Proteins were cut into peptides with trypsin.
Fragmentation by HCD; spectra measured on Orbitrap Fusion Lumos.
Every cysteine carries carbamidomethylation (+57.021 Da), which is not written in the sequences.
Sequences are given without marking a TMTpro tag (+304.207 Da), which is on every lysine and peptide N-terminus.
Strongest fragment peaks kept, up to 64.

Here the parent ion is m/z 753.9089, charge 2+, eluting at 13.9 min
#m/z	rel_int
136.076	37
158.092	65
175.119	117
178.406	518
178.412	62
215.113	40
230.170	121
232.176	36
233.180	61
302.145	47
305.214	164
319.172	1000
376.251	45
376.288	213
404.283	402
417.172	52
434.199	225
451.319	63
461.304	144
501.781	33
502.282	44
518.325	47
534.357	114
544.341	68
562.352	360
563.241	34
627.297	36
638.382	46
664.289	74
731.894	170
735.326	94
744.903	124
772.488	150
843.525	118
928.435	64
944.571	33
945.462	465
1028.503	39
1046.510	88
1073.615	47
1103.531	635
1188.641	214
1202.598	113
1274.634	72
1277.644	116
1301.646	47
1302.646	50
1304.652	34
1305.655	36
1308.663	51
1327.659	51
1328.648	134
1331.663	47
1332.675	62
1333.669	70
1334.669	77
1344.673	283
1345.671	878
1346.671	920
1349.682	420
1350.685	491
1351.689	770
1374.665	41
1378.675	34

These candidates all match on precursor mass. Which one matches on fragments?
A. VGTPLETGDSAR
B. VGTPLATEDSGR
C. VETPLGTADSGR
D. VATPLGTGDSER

The answer is B, VGTPLATEDSGR. Matching the b and y ions to the spectrum gives 10 for A, 17 for B, 8 for C and 8 for D.

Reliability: very high, 99%
Annotated peaks:
319.172	y3
1103.531	y11
945.462	y9
404.283	b1
562.352	b3
434.199	y4
1188.641	b9
376.288	a1
305.214	cleaved tag
772.488	b5
461.304	b2
744.903	precursor-H2O^2+
843.525	b6
175.119	y1
534.357	a3
735.326	y7
1046.510	y10
664.289	y6
544.341	b3-H2O
158.092	y1-NH3
928.435	y9-NH3
417.172	y4-NH3
302.145	y3-NH3
1073.615	b8
215.113	y2-NH3
1028.503	y10-H2O
627.297	internal PLATED
563.241	y5
944.571	b7